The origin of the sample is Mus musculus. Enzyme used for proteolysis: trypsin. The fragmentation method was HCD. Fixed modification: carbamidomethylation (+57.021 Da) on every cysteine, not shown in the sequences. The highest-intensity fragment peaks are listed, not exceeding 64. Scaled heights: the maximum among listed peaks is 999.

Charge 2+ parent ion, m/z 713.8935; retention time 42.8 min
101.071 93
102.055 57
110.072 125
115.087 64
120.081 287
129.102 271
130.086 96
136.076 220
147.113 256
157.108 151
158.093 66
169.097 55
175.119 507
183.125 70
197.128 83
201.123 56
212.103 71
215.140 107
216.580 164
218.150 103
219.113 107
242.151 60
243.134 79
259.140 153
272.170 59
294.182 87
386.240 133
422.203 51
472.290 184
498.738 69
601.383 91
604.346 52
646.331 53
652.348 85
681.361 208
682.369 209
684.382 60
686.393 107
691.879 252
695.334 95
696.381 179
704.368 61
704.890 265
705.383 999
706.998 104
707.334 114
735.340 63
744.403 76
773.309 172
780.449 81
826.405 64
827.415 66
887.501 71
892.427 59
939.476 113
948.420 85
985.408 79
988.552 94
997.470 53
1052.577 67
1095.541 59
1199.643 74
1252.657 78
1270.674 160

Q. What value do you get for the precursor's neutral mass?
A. 1425.772 Da, where the mass equals 2 times (m/z − 1.00728).

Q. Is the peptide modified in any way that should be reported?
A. None to report.

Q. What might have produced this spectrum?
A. RAFIITGQTYTR (confidence 0.99)

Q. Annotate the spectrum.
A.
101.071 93 Imm-Q
102.055 57 ?
110.072 125 ?
115.087 64 ?
120.081 287 Imm-F
129.102 271 ?
130.086 96 ?
136.076 220 Imm-Y
147.113 256 ?
157.108 151 y(1)-H2O
158.093 66 y(1)-NH3
169.097 55 ?
175.119 507 y(1)
183.125 70 ?
197.128 83 internal-IT-H2O
201.123 56 ?
212.103 71 ?
215.140 107 internal-IT
216.580 164 ?
218.150 103 ?
219.113 107 internal-AF
242.151 60 ?
243.134 79 ?
259.140 153 y(2)-NH3
272.170 59 ?
294.182 87 ?
386.240 133 ?
422.203 51 y(3)-NH3
472.290 184 ?
498.738 69 ?
601.383 91 b(5)
604.346 52 ?
646.331 53 ?
652.348 85 ?
681.361 208 ?
682.369 209 ?
684.382 60 ?
686.393 107 ?
691.879 252 ?
695.334 95 ?
696.381 179 ?
704.368 61 ?
704.890 265 parent-H2O++
705.383 999 parent-NH3++
706.998 104 ?
707.334 114 y(6)-H2O
735.340 63 ?
744.403 76 ?
773.309 172 ?
780.449 81 ?
826.405 64 y(7)
827.415 66 y(7) 13C
887.501 71 b(8)
892.427 59 ?
939.476 113 y(8)
948.420 85 ?
985.408 79 ?
988.552 94 b(9)
997.470 53 ?
1052.577 67 y(9)
1095.541 59 ?
1199.643 74 y(10)
1252.657 78 b(11)
1270.674 160 y(11)

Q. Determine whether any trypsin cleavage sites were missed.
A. Missed cleavages: 1; C-terminal to R1.